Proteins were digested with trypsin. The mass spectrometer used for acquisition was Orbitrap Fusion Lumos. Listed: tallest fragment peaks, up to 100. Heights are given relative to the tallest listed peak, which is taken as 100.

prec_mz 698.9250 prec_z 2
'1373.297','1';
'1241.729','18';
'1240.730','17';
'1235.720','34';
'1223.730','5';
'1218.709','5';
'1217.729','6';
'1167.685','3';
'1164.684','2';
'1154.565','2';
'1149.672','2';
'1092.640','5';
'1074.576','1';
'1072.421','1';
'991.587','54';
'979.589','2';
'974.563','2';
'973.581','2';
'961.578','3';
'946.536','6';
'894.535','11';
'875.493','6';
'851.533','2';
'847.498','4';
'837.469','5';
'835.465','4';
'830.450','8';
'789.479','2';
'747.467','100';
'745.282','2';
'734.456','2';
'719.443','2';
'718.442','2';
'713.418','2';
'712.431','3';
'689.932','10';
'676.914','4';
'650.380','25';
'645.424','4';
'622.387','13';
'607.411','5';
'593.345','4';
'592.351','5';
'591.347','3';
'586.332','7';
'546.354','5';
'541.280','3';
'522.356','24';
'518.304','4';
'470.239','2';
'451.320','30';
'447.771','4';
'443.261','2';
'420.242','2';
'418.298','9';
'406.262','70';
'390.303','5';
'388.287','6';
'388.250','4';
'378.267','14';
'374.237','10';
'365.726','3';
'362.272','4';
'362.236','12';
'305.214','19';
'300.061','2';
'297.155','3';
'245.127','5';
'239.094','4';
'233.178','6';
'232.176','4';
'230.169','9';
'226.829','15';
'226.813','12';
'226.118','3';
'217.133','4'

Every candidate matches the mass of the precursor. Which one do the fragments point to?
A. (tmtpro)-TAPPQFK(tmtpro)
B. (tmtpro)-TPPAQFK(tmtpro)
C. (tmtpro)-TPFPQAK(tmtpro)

C
Matched fragment ions of the b and y series: 4 for A, 6 for B and 11 for C.

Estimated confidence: fairly high
Marked peaks:
mz,ion
451.32,y1
522.36,y2
747.47,y4
374.24,y4²⁺
894.54,y5
447.77,y5²⁺
991.59,y6
406.26,b1
650.38,b3
875.49,b5
946.54,b6
365.73,y4-NH3²⁺
974.56,y6-NH3
378.27,a1
622.39,a3
847.50,a5
217.13,int(PF-CO)
226.12,int(PQ)
245.13,int(PF)
297.16,int(PQA)
470.24,int(PFPQ)
541.28,int(PFPQA)
305.21,cleaved tag